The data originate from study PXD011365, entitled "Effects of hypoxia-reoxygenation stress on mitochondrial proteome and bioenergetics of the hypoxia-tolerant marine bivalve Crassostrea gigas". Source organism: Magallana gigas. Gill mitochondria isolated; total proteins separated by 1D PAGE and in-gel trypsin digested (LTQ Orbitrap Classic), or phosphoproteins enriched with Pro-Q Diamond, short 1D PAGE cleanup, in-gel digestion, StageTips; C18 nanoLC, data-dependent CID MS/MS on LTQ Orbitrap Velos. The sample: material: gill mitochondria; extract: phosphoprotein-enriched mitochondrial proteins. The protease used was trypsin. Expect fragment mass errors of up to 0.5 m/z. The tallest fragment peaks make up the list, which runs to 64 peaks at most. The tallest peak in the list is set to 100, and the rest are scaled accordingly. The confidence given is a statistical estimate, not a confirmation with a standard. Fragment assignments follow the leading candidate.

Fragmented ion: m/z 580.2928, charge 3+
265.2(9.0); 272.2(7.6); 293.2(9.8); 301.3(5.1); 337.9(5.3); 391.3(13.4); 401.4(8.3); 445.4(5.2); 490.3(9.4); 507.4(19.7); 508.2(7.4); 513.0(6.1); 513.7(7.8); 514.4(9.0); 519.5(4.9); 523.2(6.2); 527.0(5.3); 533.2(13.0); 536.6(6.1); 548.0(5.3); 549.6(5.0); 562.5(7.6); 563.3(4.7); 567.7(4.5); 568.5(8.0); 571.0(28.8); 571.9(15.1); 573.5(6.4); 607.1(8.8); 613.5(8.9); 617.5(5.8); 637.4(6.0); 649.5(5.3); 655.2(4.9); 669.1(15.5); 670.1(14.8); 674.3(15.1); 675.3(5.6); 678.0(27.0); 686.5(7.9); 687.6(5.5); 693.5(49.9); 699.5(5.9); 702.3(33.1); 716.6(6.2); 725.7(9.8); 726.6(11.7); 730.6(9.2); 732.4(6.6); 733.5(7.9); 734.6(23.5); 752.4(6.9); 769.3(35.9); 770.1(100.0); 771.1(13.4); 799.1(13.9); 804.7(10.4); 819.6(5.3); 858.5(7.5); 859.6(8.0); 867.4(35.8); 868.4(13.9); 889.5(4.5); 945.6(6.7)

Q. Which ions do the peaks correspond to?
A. 514.4 y4 | 674.3 y5 | 889.5 y8 | 445.4 y8++ | 649.5 y12++ | 678.0 y13++ | 490.3 y14+++ | 799.1 y15++ | 613.5 b13++ | 533.2 b12++ or y15+++ | 734.6 y14++ or b15++ | 675.3 y5 isotope

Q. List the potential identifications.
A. AAEIGGHTLSGAC(cam)IEPR, probability 90%